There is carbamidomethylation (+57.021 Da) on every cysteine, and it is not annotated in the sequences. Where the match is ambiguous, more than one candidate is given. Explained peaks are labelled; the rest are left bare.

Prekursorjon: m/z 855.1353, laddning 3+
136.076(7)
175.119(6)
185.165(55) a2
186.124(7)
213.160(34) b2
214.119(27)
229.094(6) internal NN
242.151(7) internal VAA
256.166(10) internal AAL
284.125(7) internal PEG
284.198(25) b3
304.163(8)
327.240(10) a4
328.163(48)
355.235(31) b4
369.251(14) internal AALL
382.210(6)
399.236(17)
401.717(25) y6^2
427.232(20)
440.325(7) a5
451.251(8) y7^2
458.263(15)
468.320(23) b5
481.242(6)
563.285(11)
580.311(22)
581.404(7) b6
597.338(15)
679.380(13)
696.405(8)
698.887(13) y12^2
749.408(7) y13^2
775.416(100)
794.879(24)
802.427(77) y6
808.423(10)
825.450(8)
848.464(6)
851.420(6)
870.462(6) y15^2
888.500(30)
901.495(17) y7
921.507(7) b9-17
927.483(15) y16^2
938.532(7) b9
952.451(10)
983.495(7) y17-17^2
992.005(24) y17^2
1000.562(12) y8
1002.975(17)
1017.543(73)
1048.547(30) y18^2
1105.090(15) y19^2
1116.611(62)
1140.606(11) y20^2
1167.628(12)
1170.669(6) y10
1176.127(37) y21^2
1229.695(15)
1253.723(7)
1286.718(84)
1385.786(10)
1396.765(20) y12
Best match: IVAALLENNQTPEGIVVPECLRK
Match probability: 99%
Elemental formula: C112H191N31O35S | Error: +0.0 ppm | Backbone bonds with an ion: 14 of 22 | Measured neutral mass: 2562.384 Da

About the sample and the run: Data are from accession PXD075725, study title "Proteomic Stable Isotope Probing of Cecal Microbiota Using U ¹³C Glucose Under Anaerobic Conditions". Conditions of this sample: organism: mouse cecal microbiota; treatment: 100% U-13C glucose labelling; medium: deoxygenated M9 medium with 0.3 g/L sodium thioglycolate; setting: anaerobic incubation. Enzyme: trypsin. Instrument = Orbitrap Fusion Lumos; fragmentation = HCD.